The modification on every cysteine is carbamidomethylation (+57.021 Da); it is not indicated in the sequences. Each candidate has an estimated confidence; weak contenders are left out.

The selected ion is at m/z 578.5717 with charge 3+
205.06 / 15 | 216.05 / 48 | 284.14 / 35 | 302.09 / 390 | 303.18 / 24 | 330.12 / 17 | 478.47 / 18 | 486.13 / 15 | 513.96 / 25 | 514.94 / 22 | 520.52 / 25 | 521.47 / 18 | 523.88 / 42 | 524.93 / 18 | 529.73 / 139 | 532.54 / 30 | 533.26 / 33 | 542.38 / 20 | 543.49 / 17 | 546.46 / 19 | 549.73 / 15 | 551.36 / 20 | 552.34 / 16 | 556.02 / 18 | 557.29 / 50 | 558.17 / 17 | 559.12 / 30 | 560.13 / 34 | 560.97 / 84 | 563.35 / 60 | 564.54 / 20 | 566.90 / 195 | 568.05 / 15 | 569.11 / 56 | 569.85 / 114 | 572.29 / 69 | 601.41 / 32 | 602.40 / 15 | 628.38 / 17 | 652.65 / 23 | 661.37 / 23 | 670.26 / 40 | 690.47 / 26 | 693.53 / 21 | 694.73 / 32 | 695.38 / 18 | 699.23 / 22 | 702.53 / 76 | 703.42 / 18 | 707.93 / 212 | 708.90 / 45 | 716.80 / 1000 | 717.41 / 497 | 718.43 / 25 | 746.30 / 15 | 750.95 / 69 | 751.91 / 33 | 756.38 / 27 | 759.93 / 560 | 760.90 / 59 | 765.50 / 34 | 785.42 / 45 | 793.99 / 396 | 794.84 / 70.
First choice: SQDSDHPPSHDTQPGE
Match confidence: very strong
Modified residues: none
Theoretical neutral mass: 1732.6925 Da
Matched intensity: 55%
Backbone bonds with an ion: 5 of 15
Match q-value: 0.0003
Neutral mass: 1732.693 Da
Cleavage: one end was not made by the enzyme
Identified fragments:
205.06 / 15 (?) | 216.05 / 48 (b2) | 284.14 / 35 (y3-18) | 302.09 / 390 (y3) | 303.18 / 24 (?) | 330.12 / 17 (?) | 478.47 / 18 (?) | 486.13 / 15 (?) | 513.96 / 25 (?) | 514.94 / 22 (?) | 520.52 / 25 (?) | 521.47 / 18 (?) | 523.88 / 42 (?) | 524.93 / 18 (?) | 529.73 / 139 (b15^3) | 532.54 / 30 (?) | 533.26 / 33 (?) | 542.38 / 20 (?) | 543.49 / 17 (?) | 546.46 / 19 (?) | 549.73 / 15 (?) | 551.36 / 20 (?) | 552.34 / 16 (?) | 556.02 / 18 (?) | 557.29 / 50 (?) | 558.17 / 17 (?) | 559.12 / 30 (?) | 560.13 / 34 (?) | 560.97 / 84 (?) | 563.35 / 60 (?) | 564.54 / 20 (?) | 566.90 / 195 (?) | 568.05 / 15 (?) | 569.11 / 56 (?) | 569.85 / 114 (?) | 572.29 / 69 (?) | 601.41 / 32 (y11^2) | 602.40 / 15 (?) | 628.38 / 17 (?) | 652.65 / 23 (?) | 661.37 / 23 (?) | 670.26 / 40 (b6) | 690.47 / 26 (?) | 693.53 / 21 (?) | 694.73 / 32 (?) | 695.38 / 18 (?) | 699.23 / 22 (?) | 702.53 / 76 (?) | 703.42 / 18 (?) | 707.93 / 212 (b13-18^2) | 708.90 / 45 (?) | 716.80 / 1000 (b13^2) | 717.41 / 497 (?) | 718.43 / 25 (?) | 746.30 / 15 (?) | 750.95 / 69 (?) | 751.91 / 33 (?) | 756.38 / 27 (?) | 759.93 / 560 (y14^2) | 760.90 / 59 (?) | 765.50 / 34 (?) | 785.42 / 45 (?) | 793.99 / 396 (b15^2) | 794.84 / 70 (?).

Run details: Conditions of this sample: run type: standard; material: synthetic tryptic peptide pool. MS/MS on Orbitrap Fusion ETD, fragmentation by CID. Fragment m/z values are accurate only to about 0.5. The sample consists of synthetic peptides.